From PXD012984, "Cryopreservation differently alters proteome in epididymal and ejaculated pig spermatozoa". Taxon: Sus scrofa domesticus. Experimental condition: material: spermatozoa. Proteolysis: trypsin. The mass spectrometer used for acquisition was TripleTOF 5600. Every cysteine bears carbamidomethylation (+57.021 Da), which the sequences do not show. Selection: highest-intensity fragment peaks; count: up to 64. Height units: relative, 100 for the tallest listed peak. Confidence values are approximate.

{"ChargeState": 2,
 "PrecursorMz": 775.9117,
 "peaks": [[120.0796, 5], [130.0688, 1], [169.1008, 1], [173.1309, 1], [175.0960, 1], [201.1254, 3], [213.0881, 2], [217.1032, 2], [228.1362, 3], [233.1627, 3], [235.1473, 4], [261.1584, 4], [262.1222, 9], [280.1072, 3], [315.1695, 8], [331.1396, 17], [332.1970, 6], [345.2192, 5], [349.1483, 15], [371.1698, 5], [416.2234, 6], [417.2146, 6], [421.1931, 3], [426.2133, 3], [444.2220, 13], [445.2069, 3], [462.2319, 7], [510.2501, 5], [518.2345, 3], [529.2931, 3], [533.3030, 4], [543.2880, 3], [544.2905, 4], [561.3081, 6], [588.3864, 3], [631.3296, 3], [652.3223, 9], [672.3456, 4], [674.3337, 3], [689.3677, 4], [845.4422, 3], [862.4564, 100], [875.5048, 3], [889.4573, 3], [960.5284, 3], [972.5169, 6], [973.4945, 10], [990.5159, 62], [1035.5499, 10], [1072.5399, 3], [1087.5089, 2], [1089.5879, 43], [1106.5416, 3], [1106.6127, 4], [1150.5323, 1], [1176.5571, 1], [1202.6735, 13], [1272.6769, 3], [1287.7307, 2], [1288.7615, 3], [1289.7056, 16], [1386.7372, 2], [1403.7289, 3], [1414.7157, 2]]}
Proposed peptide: FNSLVQPICFLGR
Estimated probability: 0.99
Elemental formula: C71H111N19O18S
Monoisotopic mass: 1549.8075 Da
Explained intensity: 76%
Cleavages seen: 8 of 12
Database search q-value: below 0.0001
Neutral mass: 1549.809 Da
Residues whose order the peaks leave open: P7-I8, C9-F10, L11-R13
Fragment assignments: 120.0796 = F immonium, 228.1362 = int. VQ, 233.1627 = int. FL-CO, 261.1584 = int. FL, 262.1222 = b2, 331.1396 = b3-H2O, 345.2192 = y3, 349.1483 = b3, 421.1931 = int. ICF, 444.2220 = b4-H2O, 445.2069 = b4-NH3, 462.2319 = b4, 543.2880 = b5-H2O, 561.3081 = b5, 631.3296 = int. PICFL, 652.3223 = y5, 672.3456 = b6-NH3, 689.3677 = b6, 845.4422 = y7-NH3, 862.4564 = y7, 973.4945 = y8-NH3, 990.5159 = y8, 1072.5399 = y9-NH3, 1089.5879 = y9, 1202.6735 = y10, 1272.6769 = y11-NH3, 1289.7056 = y11, 1386.7372 = y12-NH3, 1403.7289 = y12